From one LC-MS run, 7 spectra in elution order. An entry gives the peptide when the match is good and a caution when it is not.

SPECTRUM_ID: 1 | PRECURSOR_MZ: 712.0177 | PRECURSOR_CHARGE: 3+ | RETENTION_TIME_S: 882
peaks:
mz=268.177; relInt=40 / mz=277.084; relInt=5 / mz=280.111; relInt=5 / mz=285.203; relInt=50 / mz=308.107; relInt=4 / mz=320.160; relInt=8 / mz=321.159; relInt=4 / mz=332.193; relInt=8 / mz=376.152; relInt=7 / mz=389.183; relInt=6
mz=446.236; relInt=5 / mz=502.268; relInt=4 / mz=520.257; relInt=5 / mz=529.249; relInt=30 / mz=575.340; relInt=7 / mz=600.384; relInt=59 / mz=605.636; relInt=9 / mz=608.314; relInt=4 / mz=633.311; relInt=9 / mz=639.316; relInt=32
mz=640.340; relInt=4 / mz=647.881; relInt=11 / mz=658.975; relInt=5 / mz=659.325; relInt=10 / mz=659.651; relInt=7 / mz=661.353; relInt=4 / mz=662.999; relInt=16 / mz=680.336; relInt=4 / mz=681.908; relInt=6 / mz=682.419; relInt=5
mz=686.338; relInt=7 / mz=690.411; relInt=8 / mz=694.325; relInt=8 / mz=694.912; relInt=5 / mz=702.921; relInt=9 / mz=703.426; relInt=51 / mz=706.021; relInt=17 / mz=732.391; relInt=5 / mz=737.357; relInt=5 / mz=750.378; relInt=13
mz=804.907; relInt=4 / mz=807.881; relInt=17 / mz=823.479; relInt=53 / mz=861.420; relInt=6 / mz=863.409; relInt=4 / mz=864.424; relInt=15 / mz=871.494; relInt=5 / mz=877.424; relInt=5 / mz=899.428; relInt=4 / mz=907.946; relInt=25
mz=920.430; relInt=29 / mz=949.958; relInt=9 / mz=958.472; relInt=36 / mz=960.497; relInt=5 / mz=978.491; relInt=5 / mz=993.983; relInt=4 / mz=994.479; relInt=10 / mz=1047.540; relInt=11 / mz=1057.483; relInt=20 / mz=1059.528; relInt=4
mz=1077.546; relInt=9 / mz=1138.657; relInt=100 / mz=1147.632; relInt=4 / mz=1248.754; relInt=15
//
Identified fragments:
  332.193 y3 +NAK
  661.353 y6 +SLE
  863.409 y8 +SD
  920.430 y9 +G
  1057.483 y10 +H
  529.249 y10(2+)
  686.338 y13(2+) +NTV
  750.378 y14(2+) +K
  807.881 y15(2+) +D
  864.424 y16(2+) +I
  907.946 y17(2+) +S
  605.636 y17(3+)
  958.472 y18(2+) +T
  639.316 y18(3+)
  993.983 y19(2+) +A
  662.999 y19(3+)
  320.160 b3 +FAT
  877.424 b8
  978.491 b9 +T
  1077.546 b10 +V
  737.357 b14(2+)
  994.479 b19(2+)
  899.428 y17-17(2+)
  389.183 b4-18
  502.268 b5-18
  960.497 b9-18
  1059.528 b10-18
  949.958 b18-18(2+)
  706.021 p-18(3+)
Peptide: FATSIDKNTVHGSDSLENAK
Reliability: 99%

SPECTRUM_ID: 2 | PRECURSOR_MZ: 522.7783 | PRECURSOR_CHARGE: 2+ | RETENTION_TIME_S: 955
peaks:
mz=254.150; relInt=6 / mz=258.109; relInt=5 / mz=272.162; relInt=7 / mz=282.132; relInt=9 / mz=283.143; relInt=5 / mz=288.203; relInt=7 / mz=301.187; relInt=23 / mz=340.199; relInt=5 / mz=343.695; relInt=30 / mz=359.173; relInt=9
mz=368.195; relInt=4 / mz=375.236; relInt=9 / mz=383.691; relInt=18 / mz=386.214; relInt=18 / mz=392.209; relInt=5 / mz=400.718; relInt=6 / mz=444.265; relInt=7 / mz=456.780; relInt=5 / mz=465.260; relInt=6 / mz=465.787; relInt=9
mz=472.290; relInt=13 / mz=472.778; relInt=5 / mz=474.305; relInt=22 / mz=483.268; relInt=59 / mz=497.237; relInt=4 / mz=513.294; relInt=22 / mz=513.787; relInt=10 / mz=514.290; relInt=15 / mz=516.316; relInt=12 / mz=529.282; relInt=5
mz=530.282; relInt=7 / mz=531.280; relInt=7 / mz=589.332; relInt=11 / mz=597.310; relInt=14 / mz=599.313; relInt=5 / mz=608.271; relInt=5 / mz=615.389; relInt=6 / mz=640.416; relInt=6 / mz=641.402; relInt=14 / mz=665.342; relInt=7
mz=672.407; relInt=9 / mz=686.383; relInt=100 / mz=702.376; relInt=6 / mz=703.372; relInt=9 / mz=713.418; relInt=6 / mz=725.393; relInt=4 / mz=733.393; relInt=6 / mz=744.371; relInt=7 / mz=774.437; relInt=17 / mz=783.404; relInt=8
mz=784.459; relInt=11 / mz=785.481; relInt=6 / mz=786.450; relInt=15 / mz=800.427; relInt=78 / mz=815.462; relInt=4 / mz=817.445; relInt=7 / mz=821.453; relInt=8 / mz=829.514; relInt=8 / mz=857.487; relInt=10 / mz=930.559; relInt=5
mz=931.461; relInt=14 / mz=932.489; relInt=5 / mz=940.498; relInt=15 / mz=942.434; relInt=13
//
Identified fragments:
  375.236 y3 +TVR
  474.305 y4 +V
  589.332 y5 +D
  686.383 y6 +P
  343.695 y6(2+)
  800.427 y7 +N
  400.718 y7(2+)
  931.461 y8 +M
  359.173 b3 +LMN
  783.404 y7-17
Peptide: LMNPDVTVR
Reliability: 99%

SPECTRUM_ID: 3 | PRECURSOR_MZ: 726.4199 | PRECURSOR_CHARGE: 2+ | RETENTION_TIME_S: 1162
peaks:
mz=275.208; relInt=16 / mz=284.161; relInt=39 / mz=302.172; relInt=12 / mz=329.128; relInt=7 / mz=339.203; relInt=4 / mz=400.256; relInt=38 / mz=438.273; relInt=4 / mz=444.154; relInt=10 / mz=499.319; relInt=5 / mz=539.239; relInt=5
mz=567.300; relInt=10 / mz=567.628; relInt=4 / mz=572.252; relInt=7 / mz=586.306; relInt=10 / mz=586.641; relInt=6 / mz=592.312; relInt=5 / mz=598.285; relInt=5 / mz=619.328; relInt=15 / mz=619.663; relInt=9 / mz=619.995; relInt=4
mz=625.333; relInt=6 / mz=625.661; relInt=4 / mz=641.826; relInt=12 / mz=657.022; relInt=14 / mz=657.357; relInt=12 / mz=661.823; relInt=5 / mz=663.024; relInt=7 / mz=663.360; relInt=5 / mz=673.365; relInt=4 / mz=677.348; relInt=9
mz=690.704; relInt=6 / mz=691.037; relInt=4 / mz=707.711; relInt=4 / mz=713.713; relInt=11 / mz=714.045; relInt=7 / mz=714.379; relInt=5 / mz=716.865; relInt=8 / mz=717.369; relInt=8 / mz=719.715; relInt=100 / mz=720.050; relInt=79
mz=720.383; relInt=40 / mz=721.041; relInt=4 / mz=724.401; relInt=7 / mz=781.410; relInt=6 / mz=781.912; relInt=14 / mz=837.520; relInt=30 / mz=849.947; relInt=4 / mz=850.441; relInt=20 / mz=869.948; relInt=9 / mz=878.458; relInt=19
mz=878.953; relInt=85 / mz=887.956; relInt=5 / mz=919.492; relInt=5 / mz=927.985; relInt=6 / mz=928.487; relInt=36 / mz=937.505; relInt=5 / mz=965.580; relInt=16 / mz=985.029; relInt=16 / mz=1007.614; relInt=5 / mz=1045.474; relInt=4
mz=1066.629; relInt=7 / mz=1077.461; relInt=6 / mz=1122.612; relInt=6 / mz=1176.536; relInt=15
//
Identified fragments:
  400.256 y4
  499.319 y5 +V
  837.520 y8 +PIQ
  965.580 y10 +GA
  1066.629 y11 +T
  598.285 b7-17
Peptide: AVTNTGAPIQVPVGK
Reliability: 55%

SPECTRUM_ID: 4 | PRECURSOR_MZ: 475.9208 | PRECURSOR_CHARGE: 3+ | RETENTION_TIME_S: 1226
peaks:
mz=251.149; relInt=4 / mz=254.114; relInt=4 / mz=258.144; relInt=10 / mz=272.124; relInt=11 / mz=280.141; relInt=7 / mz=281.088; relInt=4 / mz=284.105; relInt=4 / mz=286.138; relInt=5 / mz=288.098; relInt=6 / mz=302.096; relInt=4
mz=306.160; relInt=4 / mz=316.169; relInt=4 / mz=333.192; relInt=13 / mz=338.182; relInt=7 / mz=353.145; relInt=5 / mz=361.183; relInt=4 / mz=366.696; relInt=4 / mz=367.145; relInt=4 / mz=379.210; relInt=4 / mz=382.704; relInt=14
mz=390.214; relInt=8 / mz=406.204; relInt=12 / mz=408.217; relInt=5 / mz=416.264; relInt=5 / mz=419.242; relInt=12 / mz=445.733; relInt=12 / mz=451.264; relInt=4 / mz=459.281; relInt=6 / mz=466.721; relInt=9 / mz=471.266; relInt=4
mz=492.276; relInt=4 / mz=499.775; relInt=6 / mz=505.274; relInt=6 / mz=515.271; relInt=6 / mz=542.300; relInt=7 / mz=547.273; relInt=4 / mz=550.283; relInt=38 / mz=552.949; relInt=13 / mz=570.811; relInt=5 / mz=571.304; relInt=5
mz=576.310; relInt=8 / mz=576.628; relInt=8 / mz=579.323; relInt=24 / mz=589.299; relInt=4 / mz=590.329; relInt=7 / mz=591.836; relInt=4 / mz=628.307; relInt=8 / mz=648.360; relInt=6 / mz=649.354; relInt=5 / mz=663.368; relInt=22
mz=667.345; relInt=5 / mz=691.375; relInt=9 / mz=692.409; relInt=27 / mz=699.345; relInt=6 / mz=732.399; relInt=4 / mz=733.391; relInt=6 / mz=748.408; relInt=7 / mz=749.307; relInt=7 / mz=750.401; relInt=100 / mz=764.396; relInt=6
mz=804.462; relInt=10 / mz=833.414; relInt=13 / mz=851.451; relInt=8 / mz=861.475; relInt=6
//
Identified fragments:
  333.192 y2 +WK
  590.329 y5 +GTV
  691.375 y6 +T
  804.462 y7 +I
  499.775 y8(2+) +H(cam)
  570.811 y10(2+) +AA
  286.138 b3 +ADV
  316.169 y2-17
  258.144 a3
Peptide: ADVAAH(cam)ITGTVWK
Reliability: 30%
Not ruled out: AD(cam)VAAHITGTVWK (10%)
The site of the modification is ambiguous.

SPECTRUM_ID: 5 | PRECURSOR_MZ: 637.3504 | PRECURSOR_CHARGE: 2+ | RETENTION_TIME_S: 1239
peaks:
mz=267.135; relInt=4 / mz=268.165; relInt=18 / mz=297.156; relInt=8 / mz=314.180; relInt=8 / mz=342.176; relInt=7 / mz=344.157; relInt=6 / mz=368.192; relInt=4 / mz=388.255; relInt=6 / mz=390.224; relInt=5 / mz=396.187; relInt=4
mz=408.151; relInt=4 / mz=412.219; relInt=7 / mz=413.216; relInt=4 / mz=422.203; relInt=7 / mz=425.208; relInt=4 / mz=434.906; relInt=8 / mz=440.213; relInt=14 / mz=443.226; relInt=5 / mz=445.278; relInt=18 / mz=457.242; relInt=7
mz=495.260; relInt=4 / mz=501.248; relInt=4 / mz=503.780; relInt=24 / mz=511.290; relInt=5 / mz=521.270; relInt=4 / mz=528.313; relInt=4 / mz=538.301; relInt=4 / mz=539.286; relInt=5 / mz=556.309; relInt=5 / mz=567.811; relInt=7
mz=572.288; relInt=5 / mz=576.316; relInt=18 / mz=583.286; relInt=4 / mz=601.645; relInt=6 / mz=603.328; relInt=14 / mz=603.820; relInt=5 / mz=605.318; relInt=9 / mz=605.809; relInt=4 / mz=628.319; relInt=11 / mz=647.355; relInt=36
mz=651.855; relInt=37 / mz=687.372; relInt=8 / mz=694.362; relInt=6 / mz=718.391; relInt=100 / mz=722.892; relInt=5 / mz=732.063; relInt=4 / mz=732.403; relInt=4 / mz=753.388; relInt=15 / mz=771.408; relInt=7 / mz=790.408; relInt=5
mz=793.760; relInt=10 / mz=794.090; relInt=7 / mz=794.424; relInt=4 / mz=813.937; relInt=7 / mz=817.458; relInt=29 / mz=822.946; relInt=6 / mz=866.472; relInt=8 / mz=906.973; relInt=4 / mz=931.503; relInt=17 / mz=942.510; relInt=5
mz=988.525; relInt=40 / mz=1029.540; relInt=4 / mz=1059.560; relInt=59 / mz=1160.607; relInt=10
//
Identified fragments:
  388.255 y4
  445.278 y5 +G
  576.316 y6 +M
  647.355 y7 +A
  718.391 y8 +A
  817.458 y9 +V
  931.503 y10 +N
  988.525 y11 +G
  1059.560 y12 +A
  1160.607 y13 +T
  457.242 b5
  556.309 b6 +V
  268.165 b3-18
  440.213 b5-17
  538.301 b6-18
  539.286 b6-17
  528.313 a6
  342.176 internal-AGNV
  344.157 internal-TAGN
Peptide: LTAGNVAAMGGLAK
Reliability: 99%

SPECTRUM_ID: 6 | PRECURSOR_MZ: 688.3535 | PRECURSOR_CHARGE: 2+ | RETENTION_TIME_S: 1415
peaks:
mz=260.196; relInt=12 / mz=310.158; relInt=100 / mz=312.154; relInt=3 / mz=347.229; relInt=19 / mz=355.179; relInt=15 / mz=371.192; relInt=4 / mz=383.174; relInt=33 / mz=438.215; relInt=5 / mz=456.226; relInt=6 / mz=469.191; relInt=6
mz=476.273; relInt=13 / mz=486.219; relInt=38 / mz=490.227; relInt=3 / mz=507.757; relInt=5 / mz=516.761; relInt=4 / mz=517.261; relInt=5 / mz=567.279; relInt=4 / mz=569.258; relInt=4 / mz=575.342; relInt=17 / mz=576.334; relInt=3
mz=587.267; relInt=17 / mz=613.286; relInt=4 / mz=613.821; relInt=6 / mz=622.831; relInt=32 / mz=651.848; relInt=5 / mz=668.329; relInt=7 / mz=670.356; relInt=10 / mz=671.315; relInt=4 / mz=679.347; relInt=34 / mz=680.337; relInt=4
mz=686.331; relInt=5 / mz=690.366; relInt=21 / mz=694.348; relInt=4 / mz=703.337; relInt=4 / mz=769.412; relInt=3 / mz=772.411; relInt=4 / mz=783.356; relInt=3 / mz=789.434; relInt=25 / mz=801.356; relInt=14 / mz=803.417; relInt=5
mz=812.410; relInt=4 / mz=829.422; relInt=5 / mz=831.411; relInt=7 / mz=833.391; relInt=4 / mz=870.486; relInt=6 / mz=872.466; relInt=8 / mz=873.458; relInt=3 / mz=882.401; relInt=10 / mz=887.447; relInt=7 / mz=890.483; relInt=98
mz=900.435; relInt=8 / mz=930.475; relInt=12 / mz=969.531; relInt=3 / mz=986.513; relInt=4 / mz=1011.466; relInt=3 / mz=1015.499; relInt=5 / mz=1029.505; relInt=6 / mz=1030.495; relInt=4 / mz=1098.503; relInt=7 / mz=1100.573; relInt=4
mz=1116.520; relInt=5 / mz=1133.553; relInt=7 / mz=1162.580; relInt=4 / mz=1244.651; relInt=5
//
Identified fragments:
  260.196 y2 +LK
  347.229 y3 +S
  476.273 y4 +E
  575.342 y5 +V
  690.366 y6 +D
  789.434 y7 +V
  890.483 y8 +T
  1244.651 y9 +K(bio)
  622.831 y9(2+)
  486.219 b2 +MK(bio)
  587.267 b3 +T
  686.331 b4 +V
  801.356 b5 +D
  900.435 b6 +V
  1116.520 b8 +ES
  772.411 y7-17
  872.466 y8-18
  873.458 y8-17
  613.821 y9-18(2+)
  469.191 b2-17
  569.258 b3-18
  668.329 b4-18
  783.356 b5-18
  1011.466 b7-18
  1098.503 b8-18
  679.347 p-18(2+)
  438.215 internal-K(bio)T-18
  456.226 internal-K(bio)T
Peptide: MK(bio)TVDVESLK
Reliability: 90%

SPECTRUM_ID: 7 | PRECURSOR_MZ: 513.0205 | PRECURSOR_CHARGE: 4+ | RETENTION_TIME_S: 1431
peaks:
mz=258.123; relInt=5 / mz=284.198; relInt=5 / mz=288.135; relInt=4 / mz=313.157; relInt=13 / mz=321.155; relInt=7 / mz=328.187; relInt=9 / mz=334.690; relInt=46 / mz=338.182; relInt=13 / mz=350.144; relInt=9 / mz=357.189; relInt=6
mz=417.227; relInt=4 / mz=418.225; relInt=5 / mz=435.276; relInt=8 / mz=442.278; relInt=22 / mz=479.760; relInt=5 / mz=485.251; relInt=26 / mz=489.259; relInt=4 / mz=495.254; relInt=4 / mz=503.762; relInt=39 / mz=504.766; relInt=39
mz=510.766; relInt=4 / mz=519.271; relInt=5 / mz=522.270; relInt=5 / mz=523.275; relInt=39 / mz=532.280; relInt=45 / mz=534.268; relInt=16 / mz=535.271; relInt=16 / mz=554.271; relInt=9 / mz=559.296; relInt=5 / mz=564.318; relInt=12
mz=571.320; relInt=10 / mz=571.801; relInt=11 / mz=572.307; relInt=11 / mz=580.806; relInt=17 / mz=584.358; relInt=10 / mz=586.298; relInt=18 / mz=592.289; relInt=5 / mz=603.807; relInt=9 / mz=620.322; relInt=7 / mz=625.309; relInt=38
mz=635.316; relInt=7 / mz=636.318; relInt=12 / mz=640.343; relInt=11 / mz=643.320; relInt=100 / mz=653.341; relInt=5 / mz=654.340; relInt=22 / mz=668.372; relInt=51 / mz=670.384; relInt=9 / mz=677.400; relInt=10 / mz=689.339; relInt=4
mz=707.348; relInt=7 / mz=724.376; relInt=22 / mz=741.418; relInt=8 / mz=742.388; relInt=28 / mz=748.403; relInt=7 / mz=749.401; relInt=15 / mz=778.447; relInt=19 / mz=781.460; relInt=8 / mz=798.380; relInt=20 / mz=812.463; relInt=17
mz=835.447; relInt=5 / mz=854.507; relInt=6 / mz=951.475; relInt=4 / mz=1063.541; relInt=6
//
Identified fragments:
  338.182 y2 +YR
  485.251 y3 +F
  586.298 y4 +T
  643.320 y5 +G
  742.388 y6 +V
  532.280 b10(2+)
  580.806 b11(2+) +P
  654.340 b12(2+) +F
  522.270 b15(3+) +VGT
  321.155 y2-17
  625.309 y5-18
  313.157 y5-18(2+)
  724.376 y6-18
  479.760 b9-18(2+)
  523.275 b10-18(2+)
  571.801 b11-18(2+)
  519.271 internal-PGHQV
  572.307 b11-18(2+) 13C
Peptide: VEKPGHQVTSPFVGTFYR
Reliability: 90%

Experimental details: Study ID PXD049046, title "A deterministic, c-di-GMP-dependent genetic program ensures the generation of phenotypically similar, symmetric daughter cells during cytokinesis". Organism of origin: Myxococcus xanthus. Experimental condition: material: cells; treatment: biotin 100 µM and cephalexin 35 µg/ml; time: 4 h; medium: 1% CTT liquid medium; extract: streptavidin enrichment of biotinylated proteins, on-bead tryptic digest. Digestion was done with trypsin. Data were collected with HCD fragmentation on Orbitrap Exploris 480.